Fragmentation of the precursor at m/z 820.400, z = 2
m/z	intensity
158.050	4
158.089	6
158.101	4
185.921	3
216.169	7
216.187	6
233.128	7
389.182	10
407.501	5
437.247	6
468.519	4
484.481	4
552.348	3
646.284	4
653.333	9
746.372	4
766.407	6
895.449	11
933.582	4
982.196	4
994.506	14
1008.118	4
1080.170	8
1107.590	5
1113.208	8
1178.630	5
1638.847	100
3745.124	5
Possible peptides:
- DSQMALVESLEYVR [90%]
Mods: none
Monoisotopic mass: 1638.7923 Da
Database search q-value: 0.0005
Organism: Homo sapiens
Precursor neutral mass: 1638.785 Da
Stretches of unproven order: D1-M4, S9-E11, Y12-R14
Annotation:
158.050	4	?
158.089	6	y(1)-NH3
158.101	4	?
185.921	3	?
216.169	7	?
216.187	6	?
233.128	7	?
389.182	10	?
407.501	5	?
437.247	6	y(3)
468.519	4	?
484.481	4	?
552.348	3	?
646.284	4	b(6)
653.333	9	?
746.372	4	?
766.407	6	y(6)
895.449	11	y(7)
933.582	4	?
982.196	4	?
994.506	14	y(8)
1008.118	4	?
1080.170	8	?
1107.590	5	y(9)
1113.208	8	?
1178.630	5	y(10)
1638.847	100	?
3745.124	5	?

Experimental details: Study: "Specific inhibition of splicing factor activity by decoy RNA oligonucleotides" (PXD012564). Organism(s): Homo sapiens. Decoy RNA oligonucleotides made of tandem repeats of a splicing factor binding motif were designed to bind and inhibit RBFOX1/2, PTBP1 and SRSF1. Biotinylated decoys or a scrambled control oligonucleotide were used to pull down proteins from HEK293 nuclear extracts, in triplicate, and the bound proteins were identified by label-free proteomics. On-bead trypsin digestion of oligonucleotide pull-downs (DTT reduction, iodoacetamide alkylation in urea), C18 stage-tip desalting; nano-UPLC (Easy-nLC1000) with a 240-min gradient on a Q Exactive Plus, HCD; MaxQuant/Perseus label-free analysis. Recorded for this sample: strain: HEK293; material: nuclear extract; extract: biotinylated RNA oligonucleotide pull-down. Digested with trypsin. These are deconvoluted peaks, so an ion of higher charge, the precursor included, can appear at its 1+ m/z.